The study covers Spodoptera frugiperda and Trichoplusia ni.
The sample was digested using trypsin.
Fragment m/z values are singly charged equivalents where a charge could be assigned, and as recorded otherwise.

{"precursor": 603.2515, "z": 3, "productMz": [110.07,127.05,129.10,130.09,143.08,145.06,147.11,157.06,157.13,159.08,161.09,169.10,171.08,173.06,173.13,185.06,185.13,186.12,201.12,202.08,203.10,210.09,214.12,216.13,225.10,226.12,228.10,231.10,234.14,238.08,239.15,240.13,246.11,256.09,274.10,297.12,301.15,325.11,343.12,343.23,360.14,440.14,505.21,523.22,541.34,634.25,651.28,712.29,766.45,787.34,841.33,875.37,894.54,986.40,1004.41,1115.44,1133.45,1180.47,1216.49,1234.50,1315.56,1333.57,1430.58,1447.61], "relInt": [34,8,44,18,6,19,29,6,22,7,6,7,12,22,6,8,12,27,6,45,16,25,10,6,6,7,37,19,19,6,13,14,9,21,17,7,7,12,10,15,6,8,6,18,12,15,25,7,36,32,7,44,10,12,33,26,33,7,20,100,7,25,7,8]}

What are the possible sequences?
DGTSNVTEESHQEC[+57.0215]SK
Posterior probability: 99%

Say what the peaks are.
* 147.11 = y1
* 234.14 = y2
* 523.22 = y4
* 651.28 = y5
* 875.37 = y7
* 1004.41 = y8
* 1133.45 = y9
* 1234.50 = y10
* 1333.57 = y11
* 1447.61 = y12
* 173.06 = b2
* 274.10 = b3
* 129.10 = y1-H2O
* 130.09 = y1-NH3
* 216.13 = y2-H2O
* 505.21 = y4-H2O
* 634.25 = y5-NH3
* 986.40 = y8-H2O
* 1115.44 = y9-H2O
* 1216.49 = y10-H2O
* 1315.56 = y11-H2O
* 1430.58 = y12-NH3
* 256.09 = b3-H2O
* 343.12 = b4-H2O
* 145.06 = a2
* 246.11 = a3
* 159.08 = int. GT
* 173.13 = int. VT-CO
* 186.12 = int. NV-CO
* 201.12 = int. VT
* 202.08 = int. SN
* 203.10 = int. TE-CO
* 214.12 = int. NV
* 225.10 = int. SH
* 231.10 = int. TE
* 301.15 = int. SNV
* 360.14 = int. TEE
* 110.07 = immonium H

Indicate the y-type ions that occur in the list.
y1, y2, y4, y5, y7, y8, y9, y10, y11 and y12.

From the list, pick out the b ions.
b2 and b3.

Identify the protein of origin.
hypoxia-inducible factor-proline dioxygenase (LOC118275365, A0A9R0DDZ4, Spodoptera frugiperda), residues 76 to 91; the same sequence is also encoded elsewhere (other genes: 1).

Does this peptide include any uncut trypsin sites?
There are none.